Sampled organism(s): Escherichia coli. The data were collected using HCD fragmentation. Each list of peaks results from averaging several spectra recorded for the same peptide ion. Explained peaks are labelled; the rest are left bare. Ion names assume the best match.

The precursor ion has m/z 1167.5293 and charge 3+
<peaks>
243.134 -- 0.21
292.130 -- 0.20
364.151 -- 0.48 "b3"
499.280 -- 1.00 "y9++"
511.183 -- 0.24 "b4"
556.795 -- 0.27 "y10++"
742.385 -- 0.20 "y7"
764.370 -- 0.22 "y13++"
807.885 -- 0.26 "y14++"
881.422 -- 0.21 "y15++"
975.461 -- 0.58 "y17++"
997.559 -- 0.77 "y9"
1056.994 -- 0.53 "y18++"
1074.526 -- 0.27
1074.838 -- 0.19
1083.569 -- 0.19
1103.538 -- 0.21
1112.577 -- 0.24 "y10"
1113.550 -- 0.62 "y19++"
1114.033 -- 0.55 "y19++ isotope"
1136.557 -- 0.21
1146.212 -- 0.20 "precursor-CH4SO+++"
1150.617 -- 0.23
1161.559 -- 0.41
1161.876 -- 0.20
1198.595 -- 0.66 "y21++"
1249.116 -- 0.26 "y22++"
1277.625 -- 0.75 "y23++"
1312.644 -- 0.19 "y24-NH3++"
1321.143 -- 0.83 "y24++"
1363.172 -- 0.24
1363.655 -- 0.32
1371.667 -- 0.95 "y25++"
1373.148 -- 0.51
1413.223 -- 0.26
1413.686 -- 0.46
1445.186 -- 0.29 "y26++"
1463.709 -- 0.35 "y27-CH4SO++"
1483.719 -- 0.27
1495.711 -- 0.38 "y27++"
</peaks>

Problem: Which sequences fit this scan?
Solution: SEFM[Oxidation]TM[Oxidation]TSGTGLLYSTFSHYDDVRPGEVGQR
Confidence: 99%